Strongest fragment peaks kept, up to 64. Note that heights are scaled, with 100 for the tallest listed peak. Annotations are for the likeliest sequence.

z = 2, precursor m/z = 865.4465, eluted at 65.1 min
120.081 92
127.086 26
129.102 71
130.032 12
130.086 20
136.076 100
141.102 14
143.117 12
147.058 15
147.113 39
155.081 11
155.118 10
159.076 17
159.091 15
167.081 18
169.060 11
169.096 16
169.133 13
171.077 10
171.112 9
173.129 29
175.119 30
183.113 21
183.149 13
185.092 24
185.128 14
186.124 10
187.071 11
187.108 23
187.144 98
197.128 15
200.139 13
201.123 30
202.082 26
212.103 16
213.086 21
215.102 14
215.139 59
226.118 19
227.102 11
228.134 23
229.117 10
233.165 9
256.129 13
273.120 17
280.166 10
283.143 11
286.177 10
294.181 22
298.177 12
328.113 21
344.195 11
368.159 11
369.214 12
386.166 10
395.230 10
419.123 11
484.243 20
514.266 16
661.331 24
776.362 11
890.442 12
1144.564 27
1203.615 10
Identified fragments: y1 (147.11), y2 (294.18), y4 (514.27), y5 (661.33), y6 (776.36), y10 (1144.56), b2 (215.14), b3 (286.18), y1-H2O (129.10), y1-NH3 (130.09), b2-H2O (197.13), a2 (187.14), internal ASN (273.12), internal PSL-H2O (280.17), internal PSL (298.18), internal FGY (368.16), internal PSLA (369.21), internal PSLAD (484.24), imm F (120.08), imm Y (136.08)
Best hit: TLASNVPSLADFGYFK 0.99
Mods: none
Molecular formula: C81H120N18O24
Precursor mass error: +3.6 ppm
Explained intensity: 50%
Bond coverage: 8 of 15

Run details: Digested with trypsin. Fragmentation used: HCD.